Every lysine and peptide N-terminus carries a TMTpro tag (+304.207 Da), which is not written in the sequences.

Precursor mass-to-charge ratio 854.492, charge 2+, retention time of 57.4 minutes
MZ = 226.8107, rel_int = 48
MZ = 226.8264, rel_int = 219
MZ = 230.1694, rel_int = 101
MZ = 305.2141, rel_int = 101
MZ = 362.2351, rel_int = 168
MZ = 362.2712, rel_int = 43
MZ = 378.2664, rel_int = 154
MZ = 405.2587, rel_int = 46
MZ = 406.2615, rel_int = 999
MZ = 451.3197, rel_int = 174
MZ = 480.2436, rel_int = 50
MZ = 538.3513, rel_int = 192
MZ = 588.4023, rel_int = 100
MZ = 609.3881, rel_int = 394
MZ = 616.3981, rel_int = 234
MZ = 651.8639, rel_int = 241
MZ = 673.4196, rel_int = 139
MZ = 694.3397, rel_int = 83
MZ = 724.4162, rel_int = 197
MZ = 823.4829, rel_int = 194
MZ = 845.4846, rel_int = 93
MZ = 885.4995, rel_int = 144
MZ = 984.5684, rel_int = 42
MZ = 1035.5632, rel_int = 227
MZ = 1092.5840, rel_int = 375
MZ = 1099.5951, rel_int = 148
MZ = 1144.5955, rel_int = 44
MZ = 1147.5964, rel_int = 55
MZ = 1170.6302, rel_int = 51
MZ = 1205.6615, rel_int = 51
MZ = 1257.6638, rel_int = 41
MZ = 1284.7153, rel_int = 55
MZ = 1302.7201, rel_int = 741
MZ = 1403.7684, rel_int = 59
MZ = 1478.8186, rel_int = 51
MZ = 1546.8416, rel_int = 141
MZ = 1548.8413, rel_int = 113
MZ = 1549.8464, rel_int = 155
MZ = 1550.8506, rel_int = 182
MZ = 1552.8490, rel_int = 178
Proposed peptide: TPLGPDVDASK, probability 0.99
Modified residues: only the fixed ones; Elemental formula: C63[13C]14H128N14[15N]4O24; Explained intensity: 75%; Order not fixed by the main ion series: P5-D6
Ions assigned: 451.3197 [y1] | 538.3513 [y2] | 609.3881 [y3] | 724.4162 [y4] | 823.4829 [y5] | 1035.5632 [y7] | 1092.5840 [y8] | 1205.6615 [y9] | 1302.7201 [y10] | 651.8639 [y10++] | 406.2615 [b1] | 616.3981 [b3] | 673.4196 [b4] | 885.4995 [b6] | 984.5684 [b7] | 1099.5951 [b8] | 1170.6302 [b9] | 1257.6638 [b10] | 1284.7153 [y10-H2O] | 378.2664 [a1] | 588.4023 [a3] | 845.4846 [prec-H2O++] | 480.2436 [int PLGPD] | 305.2141 [whole tag]

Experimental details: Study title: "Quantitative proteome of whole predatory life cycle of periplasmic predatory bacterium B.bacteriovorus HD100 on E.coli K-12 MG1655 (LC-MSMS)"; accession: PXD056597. Origin (species): Bdellovibrio bacteriovorus HD100. The sample: strain: HD100 and K-12 MG1655; material: cell pellet; genotype: wild type; medium: Ca/HEPES buffer. Digestion was done with trypsin. These spectra were measured on Orbitrap Fusion Lumos.